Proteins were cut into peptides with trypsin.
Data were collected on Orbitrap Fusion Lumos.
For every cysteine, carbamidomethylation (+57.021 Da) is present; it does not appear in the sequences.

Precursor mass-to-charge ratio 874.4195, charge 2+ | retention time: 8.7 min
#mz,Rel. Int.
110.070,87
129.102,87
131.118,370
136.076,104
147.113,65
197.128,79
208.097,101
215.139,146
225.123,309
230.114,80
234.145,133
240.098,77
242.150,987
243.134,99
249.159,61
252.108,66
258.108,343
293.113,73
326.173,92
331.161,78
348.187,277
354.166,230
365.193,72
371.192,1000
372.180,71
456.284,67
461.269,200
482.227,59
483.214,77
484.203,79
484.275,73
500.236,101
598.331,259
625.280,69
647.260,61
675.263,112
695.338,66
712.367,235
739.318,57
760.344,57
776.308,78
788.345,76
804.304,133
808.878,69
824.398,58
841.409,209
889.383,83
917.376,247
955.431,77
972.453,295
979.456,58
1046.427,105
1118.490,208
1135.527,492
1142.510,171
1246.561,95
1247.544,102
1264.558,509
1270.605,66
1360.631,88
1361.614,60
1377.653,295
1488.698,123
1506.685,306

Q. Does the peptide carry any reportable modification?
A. No, there is none to report.

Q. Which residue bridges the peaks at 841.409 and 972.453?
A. The interval measures 131.044 and matches methionine (M), residue mass 131.040.

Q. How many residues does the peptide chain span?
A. A total of 14 residues.

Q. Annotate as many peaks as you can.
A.
  147.11 y1 +K
  234.15 y2 +S
  348.19 y3 +N
  461.27 y4 +I
  598.33 y5 +H
  712.37 y6 +N
  841.41 y7 +E
  972.45 y8 +M
  1135.53 y9 +Y
  1264.56 y10 +E
  1377.65 y11 +I
  1506.69 y12 +E
  242.15 b2 +IQ
  371.19 b3 +E
  484.28 b4 +I
  129.10 y1-H2O
  331.16 y3-NH3
  695.34 y6-NH3
  824.40 y7-NH3
  955.43 y8-NH3
  1118.49 y9-NH3
  1246.56 y10-H2O
  1247.54 y10-NH3
  1360.63 y11-NH3
  1488.70 y12-H2O
  808.88 y13-H2O²⁺
  225.12 b2-NH3
  354.17 b3-NH3
  456.28 a4
  215.14 EI-CO internal
  230.11 QE-CO internal
  240.10 QE-H2O internal
  243.13 EI internal
  252.11 NH internal
  258.11 QE internal
  293.11 EY internal
  365.19 NHI internal
  500.24 QEIE internal
  110.07 Imm-H
  136.08 Imm-Y

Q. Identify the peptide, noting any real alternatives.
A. IQEIEYMENHINSK
Chance of being right: 99%

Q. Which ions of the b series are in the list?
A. b2, b3 and b4.

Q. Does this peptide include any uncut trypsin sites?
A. Count: 0.